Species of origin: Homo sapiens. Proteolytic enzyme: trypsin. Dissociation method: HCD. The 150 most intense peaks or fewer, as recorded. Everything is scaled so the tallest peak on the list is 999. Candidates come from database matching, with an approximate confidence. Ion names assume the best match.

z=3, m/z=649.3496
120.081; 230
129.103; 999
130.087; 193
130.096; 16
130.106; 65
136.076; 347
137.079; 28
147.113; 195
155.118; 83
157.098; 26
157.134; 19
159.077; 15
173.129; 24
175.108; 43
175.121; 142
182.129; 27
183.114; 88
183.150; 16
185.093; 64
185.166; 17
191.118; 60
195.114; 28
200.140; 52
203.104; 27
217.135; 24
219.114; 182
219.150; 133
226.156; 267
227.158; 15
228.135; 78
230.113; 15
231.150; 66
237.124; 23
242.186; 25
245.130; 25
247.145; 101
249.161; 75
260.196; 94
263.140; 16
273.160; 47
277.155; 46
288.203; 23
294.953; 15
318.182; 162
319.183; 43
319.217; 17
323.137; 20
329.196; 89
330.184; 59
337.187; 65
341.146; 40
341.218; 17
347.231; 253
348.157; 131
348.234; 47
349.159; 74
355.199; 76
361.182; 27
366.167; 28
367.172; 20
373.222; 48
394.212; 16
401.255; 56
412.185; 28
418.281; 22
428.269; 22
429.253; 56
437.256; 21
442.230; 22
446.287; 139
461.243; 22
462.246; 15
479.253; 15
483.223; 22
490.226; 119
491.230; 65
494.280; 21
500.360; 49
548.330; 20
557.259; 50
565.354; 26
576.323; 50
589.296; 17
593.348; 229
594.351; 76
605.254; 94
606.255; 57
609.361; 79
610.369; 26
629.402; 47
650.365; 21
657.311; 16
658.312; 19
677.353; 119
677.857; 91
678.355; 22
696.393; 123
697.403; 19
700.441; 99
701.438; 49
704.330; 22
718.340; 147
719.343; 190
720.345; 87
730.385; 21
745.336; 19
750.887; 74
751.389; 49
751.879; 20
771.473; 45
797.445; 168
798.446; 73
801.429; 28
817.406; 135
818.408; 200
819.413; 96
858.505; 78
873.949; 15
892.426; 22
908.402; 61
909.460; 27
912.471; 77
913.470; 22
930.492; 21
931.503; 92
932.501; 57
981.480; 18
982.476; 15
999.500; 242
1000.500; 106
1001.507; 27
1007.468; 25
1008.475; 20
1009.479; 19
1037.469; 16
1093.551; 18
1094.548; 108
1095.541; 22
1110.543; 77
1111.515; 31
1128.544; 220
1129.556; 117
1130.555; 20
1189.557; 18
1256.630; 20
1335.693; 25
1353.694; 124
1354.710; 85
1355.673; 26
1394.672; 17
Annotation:
y(1)+: 147.113
y(2)+: 260.196
y(3)+: 347.231
y(5)+: 609.361
y(6)+: 696.393
y(7)+: 797.445
y(8)+: 912.471
y(9)+: 999.500
y(10)+: 1128.544
y(11)+: 1256.630
y(12)+: 1353.694
y(12)++: 677.353
y(13)++: 750.887
y(15)++: 873.949
y(16)++: 909.460
b(2)+: 200.140
b(5)+: 593.348
y(1)-H2O+: 129.103
y(1)-NH3+: 130.087
y(2)-H2O+: 242.186
y(9)-H2O+: 981.480
y(10)-H2O+: 1110.543
y(10)-NH3+: 1111.515
y(12)-H2O+: 1335.693
b(2)-H2O+: 182.129
b(2)-NH3+: 183.114
b(3)-H2O+: 329.196
b(3)-NH3+: 330.184
b(4)-H2O+: 428.269
b(4)-NH3+: 429.253
b(5)-NH3+: 576.323
b(6)-NH3++: 337.187
a(3)+: 319.217
a(5)+: 565.354
int(AFV): 318.182
int(PKE): 355.199
int(FPK): 373.222
int(FVF): 394.212
int(PKES): 442.230
int(PKESD): 557.259
F immonium: 120.081
Y immonium: 136.076
y(1)-H2O+ M+1: 130.106
Y immonium M+1: 137.079
int(AFV) M+1: 319.183
y(3)+ M+1: 348.234
b(5)+ M+1: 594.351
y(5)+ M+1: 610.369
y(12)++ M+1: 677.857
y(12)++ M+2: 678.355
y(13)++ M+1: 751.389
y(7)+ M+1: 798.446
y(8)+ M+1: 913.470
y(9)-H2O+ M+1: 982.476
y(9)+ M+1: 1000.500
y(9)+ M+2: 1001.507
y(10)+ M+1: 1129.556
y(10)+ M+2: 1130.555
Peptide call: KAFVFPKESDTSYVSLK (99%)
Molecular formula: C91H140N20O27
Precursor mass error: +3.7 ppm
Backbone bonds with an ion: 14 of 16
Source protein: C-reactive protein (CRP, P02741)
Observed mass: 1945.027 Da